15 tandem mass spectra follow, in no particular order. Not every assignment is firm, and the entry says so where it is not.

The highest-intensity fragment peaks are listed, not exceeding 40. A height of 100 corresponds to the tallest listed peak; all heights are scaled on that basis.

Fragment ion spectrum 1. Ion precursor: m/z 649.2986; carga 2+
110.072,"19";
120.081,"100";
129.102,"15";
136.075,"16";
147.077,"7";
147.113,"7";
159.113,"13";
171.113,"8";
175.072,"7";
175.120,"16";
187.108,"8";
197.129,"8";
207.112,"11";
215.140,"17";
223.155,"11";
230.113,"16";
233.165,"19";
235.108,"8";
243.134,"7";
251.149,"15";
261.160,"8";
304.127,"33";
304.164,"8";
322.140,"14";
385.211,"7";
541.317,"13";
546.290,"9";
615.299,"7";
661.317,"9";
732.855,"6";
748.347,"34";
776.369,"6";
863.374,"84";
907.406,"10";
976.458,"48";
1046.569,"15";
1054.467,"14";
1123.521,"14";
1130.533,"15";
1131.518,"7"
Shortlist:
  SSFLDSDELER: 0.99
Modifications: none; Elemental formula: C54H84N14O23; Intensity explained: 66%; Cleavage: one end was not made by the enzyme
Explained peaks: immonium F at 120.081; y7+ at 863.374; y8+ at 976.458; y6+ at 748.347; b3-H2O+ at 304.127; int(FL-CO) at 233.165; int(EL-CO) at 215.140; y1+ at 175.120; y9+ at 1123.521; b3+ at 322.140; int(SF-CO) at 207.112; y4+ at 546.290; y5+ at 661.317; int(FL) at 261.160; int(SF) at 235.108; y2+ at 304.164; int(EL) at 243.134; a2+ at 147.077; b2+ at 175.072

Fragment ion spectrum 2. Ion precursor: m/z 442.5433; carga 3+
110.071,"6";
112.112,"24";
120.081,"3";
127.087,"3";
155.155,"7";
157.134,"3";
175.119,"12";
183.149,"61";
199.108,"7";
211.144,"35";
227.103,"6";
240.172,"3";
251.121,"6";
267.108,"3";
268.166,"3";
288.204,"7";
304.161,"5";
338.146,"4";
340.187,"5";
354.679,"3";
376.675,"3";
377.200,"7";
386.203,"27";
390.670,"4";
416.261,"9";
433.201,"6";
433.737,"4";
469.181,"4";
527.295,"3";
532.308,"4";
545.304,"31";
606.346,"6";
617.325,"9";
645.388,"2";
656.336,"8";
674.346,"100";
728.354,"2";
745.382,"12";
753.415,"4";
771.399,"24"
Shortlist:
  HEAMIT[-18.0106]DLEER: 0.20
  HEAMITD[-18.0106]LEER: 0.15
The peaks do not settle the modification site.
Explained peaks for the leading candidate: y1+ at 175.119; immonium H at 110.071; y3+ at 433.201; y2+ at 304.161; b4+ at 469.181; b3+ at 338.146; b7++ at 390.670; b2+ at 267.108

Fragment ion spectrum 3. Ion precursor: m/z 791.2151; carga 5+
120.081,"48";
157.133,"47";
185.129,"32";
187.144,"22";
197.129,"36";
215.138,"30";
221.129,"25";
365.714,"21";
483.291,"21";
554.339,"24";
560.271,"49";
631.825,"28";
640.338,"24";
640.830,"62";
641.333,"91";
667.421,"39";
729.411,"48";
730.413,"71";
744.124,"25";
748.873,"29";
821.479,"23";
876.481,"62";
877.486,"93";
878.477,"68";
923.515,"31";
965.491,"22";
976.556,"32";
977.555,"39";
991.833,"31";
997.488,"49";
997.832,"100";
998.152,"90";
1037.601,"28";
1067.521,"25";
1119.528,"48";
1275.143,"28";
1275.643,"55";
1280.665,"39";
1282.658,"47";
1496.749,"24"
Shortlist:
  AIAIAAGVPVVPGTDAPITSLHEAHEFSN[+0.9840]TYGFPIIFK: 0.25
Explained peaks: y22++ iso1 at 1275.643; y27+++ at 997.488; immonium F at 120.081; y19++ at 1119.528; a2+ at 157.133; b8+ at 667.421; b2+ at 185.129; y22++ at 1275.143; y18-NH3++ at 1067.521; y7+ at 821.479

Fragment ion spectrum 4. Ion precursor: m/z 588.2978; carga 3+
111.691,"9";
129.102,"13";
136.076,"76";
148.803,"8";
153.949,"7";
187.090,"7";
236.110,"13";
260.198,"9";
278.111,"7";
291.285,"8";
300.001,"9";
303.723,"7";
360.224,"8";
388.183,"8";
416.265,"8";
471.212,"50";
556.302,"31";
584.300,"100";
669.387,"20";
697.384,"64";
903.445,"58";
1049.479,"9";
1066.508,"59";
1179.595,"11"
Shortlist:
  RGPC[+57.0215]IIYNEDN[+0.9840]GIIK: 0.75
  RGPC[+57.0215]IIYN[+0.9840]EDNGIIK: 0.15
The peaks do not settle the modification site.
Explained peaks for the leading candidate: b5+ at 584.300; immonium Y at 136.076; b6+ at 697.384; y9+ at 1066.508; y8+ at 903.445; b4+ at 471.212; a5+ at 556.302; a6+ at 669.387; b4++ at 236.110; y1-H2O+ at 129.102; y10+ at 1179.595; y9-NH3+ at 1049.479; y2+ at 260.198

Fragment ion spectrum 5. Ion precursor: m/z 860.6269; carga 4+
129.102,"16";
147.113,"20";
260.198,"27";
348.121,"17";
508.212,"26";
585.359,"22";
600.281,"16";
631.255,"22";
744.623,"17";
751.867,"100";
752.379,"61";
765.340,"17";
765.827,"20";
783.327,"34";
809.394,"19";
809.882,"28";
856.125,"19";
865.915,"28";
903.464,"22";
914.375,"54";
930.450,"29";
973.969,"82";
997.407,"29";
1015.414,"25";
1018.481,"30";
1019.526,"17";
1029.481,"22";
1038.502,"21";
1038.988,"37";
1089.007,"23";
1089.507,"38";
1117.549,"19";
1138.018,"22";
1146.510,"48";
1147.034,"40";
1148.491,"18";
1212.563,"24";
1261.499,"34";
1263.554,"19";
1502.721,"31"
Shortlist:
  IEHDGSSGMTMDTESEIDPC[+57.0215]KVDGTC[+57.0215]PEVIK as its M+2 isotope: 0.99
Modifications: carbamidomethylation on C20 and carbamidomethylation on C26; Elemental formula: C139H225N37O56S4; Intensity explained: 73%
Explained peaks: y13++ at 751.867; y17++ at 973.969; b9+ at 914.375; y20++ at 1146.510; y19++ iso1 at 1089.507; b12+ at 1261.499; b8+ at 783.327; y13+ at 1502.721; y9+ at 1018.481; y16++ at 930.450; b10-H2O+ at 997.407; y15++ at 865.915; y2+ at 260.198; b10++ at 508.212; b10+ at 1015.414; y19++ at 1089.007; b12++ at 631.255; y5+ at 585.359; y20-NH3++ at 1138.018; y8+ at 903.464; y18-H2O++ at 1029.481; y18++ at 1038.502; y1+ at 147.113; y10+ at 1117.549; y14++ at 809.394; int(TMD) at 348.121; int(PC[+57.0215]KVD) at 600.281; y1-H2O+ at 129.102

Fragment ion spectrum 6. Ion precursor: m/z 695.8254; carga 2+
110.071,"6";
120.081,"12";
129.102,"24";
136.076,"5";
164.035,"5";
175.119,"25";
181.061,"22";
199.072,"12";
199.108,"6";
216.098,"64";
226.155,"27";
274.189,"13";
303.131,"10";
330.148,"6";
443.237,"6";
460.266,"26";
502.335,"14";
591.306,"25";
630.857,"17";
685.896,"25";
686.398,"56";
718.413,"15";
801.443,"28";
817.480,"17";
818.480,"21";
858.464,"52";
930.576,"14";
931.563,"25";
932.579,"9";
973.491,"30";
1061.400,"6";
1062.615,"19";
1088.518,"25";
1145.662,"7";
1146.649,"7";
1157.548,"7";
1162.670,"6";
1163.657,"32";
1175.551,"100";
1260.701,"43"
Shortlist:
  SQSDDGPIMWVR: 0.99
Modifications: none; Elemental formula: C59H91N17O20S; Intensity explained: 49%
Explained peaks: y10+ at 1175.551; b2+ at 216.098; y7+ at 858.464; y8+ at 973.491; y6+ at 801.443; y3+ at 460.266; y4+ at 591.306; y1+ at 175.119; y9+ at 1088.518; y2+ at 274.189; b2-NH3+ at 199.072; b3+ at 303.131; y10-H2O+ at 1157.548; y3-NH3+ at 443.237

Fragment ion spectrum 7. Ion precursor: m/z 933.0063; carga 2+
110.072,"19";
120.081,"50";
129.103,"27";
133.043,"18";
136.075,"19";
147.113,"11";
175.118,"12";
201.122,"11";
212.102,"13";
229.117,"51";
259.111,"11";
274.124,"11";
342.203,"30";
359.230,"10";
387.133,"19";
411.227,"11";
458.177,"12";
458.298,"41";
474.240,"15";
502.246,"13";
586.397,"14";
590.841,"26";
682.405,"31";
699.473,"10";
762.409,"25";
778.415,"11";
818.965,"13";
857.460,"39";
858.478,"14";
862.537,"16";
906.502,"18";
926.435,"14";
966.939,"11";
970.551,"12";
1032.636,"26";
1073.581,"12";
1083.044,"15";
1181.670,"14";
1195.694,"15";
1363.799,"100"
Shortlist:
  VELC[+57.0215]PAYGLYLKPITK: 0.90
Modifications: carbamidomethylation on C4; Elemental formula: C88H141N19O23S; Intensity explained: 56%; Cleavage: one end was not made by the enzyme
Explained peaks: y12+ at 1363.799; b2+ at 229.117; y4+ at 458.298; y12++ at 682.405; b3+ at 342.203; y1-H2O+ at 129.103; y9+ at 1032.636; y13++ at 762.409; immonium Y at 136.075; immonium C(cam) at 133.043; y7+ at 862.537; y10+ at 1195.694; y5+ at 586.397; y14++ at 818.965; y1+ at 147.113; a2+ at 201.122; int(LC[+57.0215]) at 274.124; y6+ at 699.473

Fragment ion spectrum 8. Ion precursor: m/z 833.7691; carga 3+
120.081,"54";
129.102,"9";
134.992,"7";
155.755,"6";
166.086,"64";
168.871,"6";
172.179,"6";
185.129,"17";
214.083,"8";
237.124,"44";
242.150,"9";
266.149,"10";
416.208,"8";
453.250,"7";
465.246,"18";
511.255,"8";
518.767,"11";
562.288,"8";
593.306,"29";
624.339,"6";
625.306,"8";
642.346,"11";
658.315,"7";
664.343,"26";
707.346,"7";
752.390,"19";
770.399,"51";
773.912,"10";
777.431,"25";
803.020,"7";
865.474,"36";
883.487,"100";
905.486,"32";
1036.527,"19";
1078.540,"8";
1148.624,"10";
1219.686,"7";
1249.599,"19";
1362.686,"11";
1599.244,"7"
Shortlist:
  LAEGTGLQIPPAAQQALQMSGSLAF: 0.90
Modifications: none; Elemental formula: C110H179N29O35S; Intensity explained: 65%; Cleavage: one end was not made by the enzyme
Explained peaks: b9+ at 883.487; y1+ at 166.086; immonium F at 120.081; b8+ at 770.399; y2+ at 237.124; b9-H2O+ at 865.474; int(PPAAQQ) at 593.306; b8-H2O+ at 752.390; int(PPAAQ) at 465.246; b2+ at 185.129; b7+ at 642.346; int(PPA) at 266.149; b12+ at 1148.624; int(LQ) at 242.150; b6-H2O+ at 511.255; b13+ at 1219.686; b7-H2O+ at 624.339

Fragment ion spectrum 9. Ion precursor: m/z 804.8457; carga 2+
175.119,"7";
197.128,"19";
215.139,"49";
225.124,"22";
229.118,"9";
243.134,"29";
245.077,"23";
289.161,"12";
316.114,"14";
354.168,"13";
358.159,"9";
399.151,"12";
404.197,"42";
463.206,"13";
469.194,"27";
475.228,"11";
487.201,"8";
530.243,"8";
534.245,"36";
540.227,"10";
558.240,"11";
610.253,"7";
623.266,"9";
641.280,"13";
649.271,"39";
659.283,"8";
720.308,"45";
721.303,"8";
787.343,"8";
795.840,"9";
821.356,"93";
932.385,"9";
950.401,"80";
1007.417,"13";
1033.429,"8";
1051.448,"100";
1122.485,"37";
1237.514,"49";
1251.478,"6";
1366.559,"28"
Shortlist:
  ELDEATESNEAM[+57.0215]GR: 0.35
  ELDEATESNE[+57.0215]AMGR: 0.30
The peaks do not settle the modification site.
Explained peaks for the leading candidate: y9+ at 1051.448; y7+ at 821.356; y8+ at 950.401; a2+ at 215.139; y10+ at 1122.485; b2+ at 243.134; y12+ at 1366.559; b4-H2O+ at 469.194; int(DE) at 245.077; b2-H2O+ at 225.124; int(DEA) at 316.114; b6-H2O+ at 641.280; b5+ at 558.240; b5-H2O+ at 540.227; b3+ at 358.159; parent-H2O++ at 795.840; y8-H2O+ at 932.385; int(LD) at 229.118; b6+ at 659.283; y9-H2O+ at 1033.429; b4+ at 487.201; a5+ at 530.243; y1+ at 175.119

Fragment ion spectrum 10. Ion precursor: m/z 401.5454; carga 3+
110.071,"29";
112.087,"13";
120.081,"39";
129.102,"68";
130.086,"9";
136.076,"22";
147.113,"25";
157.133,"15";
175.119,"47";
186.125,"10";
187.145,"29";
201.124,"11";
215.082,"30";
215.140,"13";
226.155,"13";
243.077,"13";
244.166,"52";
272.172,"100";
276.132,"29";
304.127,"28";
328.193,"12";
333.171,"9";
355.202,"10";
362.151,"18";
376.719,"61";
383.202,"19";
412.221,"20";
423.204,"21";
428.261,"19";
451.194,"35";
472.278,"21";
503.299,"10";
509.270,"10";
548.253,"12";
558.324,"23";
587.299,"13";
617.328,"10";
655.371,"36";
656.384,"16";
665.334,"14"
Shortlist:
  GT[-18.0106]YFPPGKEPK: 0.80
Explained peaks: y1-H2O+ at 129.102; y7++ at 376.719; y2+ at 244.166; immonium F at 120.081; y6+ at 655.371; b4+ at 451.194; a3+ at 276.132; b3+ at 304.127; y1+ at 147.113; y5+ at 558.324; immonium Y at 136.076; a4+ at 423.204; int(PGKE) at 412.221; y2-H2O+ at 226.155; y6++ at 328.193; b5+ at 548.253; int(PPGKE) at 509.270; y3-H2O+ at 355.202; y1-NH3+ at 130.086

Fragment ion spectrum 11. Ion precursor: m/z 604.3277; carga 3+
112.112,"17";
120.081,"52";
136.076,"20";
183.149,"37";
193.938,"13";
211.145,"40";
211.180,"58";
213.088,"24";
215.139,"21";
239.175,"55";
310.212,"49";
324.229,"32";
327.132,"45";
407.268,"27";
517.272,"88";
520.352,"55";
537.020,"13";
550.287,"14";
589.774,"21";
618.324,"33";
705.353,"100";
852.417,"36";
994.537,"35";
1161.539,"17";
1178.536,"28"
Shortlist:
  [+26.0157]-VLAPILPDNFSTPTGSR: 0.90
Modifications: an acetaldehyde adduct on the N-terminus; Intensity explained: 86%
Explained peaks: y7+ at 705.353; y5+ at 517.272; a2+ at 211.180; b5+ at 520.352; b2+ at 239.175; immonium F at 120.081; b3+ at 310.212; int(PDN) at 327.132; int(PI) at 211.145; int(PI-CO) at 183.149; y8+ at 852.417; y6+ at 618.324; int(PIL) at 324.229; y11+ at 1178.536; b4+ at 407.268; int(PD) at 213.088; y11++ at 589.774; y11-NH3+ at 1161.539

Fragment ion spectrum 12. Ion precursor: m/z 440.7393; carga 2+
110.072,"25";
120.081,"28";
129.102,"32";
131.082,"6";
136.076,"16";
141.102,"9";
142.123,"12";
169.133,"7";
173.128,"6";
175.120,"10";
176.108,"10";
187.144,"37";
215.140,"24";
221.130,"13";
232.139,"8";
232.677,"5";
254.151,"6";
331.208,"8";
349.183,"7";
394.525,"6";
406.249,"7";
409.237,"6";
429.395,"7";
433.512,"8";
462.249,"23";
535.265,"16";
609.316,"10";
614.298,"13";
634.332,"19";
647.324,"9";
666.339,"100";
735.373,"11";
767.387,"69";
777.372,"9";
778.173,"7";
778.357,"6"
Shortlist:
  ITGFMVGR: 0.99
Modifications: none; Elemental formula: C39H65N11O10S; Intensity explained: 54%; Cleavage: one end was not made by the enzyme
Explained peaks: y6+ at 666.339; y7+ at 767.387; a2+ at 187.144; immonium F at 120.081; b2+ at 215.140; y4+ at 462.249; y5+ at 609.316; y1+ at 175.120; y2+ at 232.139; y3+ at 331.208; b3-H2O+ at 254.151

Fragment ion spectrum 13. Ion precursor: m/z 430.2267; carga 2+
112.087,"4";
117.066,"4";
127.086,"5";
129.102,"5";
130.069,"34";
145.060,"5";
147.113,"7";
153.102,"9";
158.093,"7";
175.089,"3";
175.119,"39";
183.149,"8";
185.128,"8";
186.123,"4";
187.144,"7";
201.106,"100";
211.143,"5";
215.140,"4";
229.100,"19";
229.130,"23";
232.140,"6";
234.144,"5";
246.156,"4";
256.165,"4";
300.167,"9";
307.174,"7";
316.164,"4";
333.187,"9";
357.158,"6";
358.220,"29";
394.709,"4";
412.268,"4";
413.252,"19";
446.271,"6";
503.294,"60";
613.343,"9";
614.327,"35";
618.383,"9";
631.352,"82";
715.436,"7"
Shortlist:
  [+26.0157]-AMQGLTGR: 0.80
Explained peaks: a2+ at 201.106; y6+ at 631.352; y5+ at 503.294; y1+ at 175.119; y6-NH3+ at 614.327; b2+ at 229.100; y3+ at 333.187; y6-H2O+ at 613.343; y1-NH3+ at 158.093; y6-H2O++ at 307.174; int(LT-CO) at 187.144; y2+ at 232.140; b3+ at 357.158; y4+ at 446.271; int(LT) at 215.140; y3-NH3+ at 316.164; immonium R-NH3 at 112.087

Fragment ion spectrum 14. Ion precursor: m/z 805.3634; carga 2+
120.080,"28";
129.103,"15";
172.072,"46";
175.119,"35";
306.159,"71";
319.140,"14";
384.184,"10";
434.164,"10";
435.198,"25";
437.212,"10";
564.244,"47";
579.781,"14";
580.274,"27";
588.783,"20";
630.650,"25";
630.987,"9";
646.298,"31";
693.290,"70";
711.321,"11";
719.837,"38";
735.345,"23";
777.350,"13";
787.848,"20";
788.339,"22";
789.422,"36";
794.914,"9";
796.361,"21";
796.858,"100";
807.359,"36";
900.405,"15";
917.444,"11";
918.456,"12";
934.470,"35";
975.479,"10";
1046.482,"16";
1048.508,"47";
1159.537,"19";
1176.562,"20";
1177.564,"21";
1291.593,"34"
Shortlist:
  GNFDQNKLEEEMR: 0.99
Modifications: none; Elemental formula: C66H104N20O25S; Intensity explained: 77%; Cleavage: one end was not made by the enzyme
Explained peaks: parent-NH3++ at 796.858; y2+ at 306.159; y5+ at 693.290; y8+ at 1048.508; y4+ at 564.244; b2+ at 172.072; y11++ at 719.837; y7+ at 934.470; y1+ at 175.119; y10+ at 1291.593; y10++ at 646.298; immonium F at 120.080; y9-NH3++ at 580.274; y3+ at 435.198; y9+ iso1 at 1177.564; parent-H2O++ at 796.361; y9+ at 1176.562; y9++ at 588.783; y9-NH3+ at 1159.537; b9+ at 1046.482; b8-NH3+ at 900.405; y9-H2O++ at 579.781; b3+ at 319.140; y11-NH3++ at 711.321; b8+ at 917.444; b4+ at 434.164

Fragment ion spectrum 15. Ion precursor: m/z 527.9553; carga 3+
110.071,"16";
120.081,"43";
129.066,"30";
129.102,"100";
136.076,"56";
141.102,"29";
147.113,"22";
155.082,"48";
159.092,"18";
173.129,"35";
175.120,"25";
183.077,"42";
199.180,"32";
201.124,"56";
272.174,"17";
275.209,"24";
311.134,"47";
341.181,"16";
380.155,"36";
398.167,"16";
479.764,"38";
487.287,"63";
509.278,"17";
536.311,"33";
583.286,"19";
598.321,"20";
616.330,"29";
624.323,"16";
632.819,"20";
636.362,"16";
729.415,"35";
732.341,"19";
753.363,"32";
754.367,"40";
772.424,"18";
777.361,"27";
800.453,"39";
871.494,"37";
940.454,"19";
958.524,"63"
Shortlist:
  [-18.0106]-EAQSLISAAIEPDKK: 0.75
Explained peaks: y1-H2O+ at 129.102; y4+ at 487.287; y9+ at 958.524; int(SL) at 201.124; a2+ at 155.082; b3+ at 311.134; b2+ at 183.077; y7+ at 800.453; y9++ at 479.764; y8+ at 871.494; b4-H2O+ at 380.155; y6+ at 729.415; int(SL-CO) at 173.129; y10++ at 536.311; y5+ at 616.330; y2+ at 275.209; y1+ at 147.113; y5-H2O+ at 598.321; y12++ at 636.362; b4+ at 398.167; int(PDK) at 341.181

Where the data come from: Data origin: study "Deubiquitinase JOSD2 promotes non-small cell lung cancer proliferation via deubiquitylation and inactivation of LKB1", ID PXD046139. The biological source of the sample is Homo sapiens. The study asks how the deubiquitinase JOSD2 promotes non-small cell lung cancer growth, and it identifies LKB1 as a substrate whose kinase activity JOSD2 suppresses. The sample: material: cell lysate affinity pull-down. The proteins had been digested by trypsin. Recorded with HCD fragmentation (instrument: Q Exactive Plus).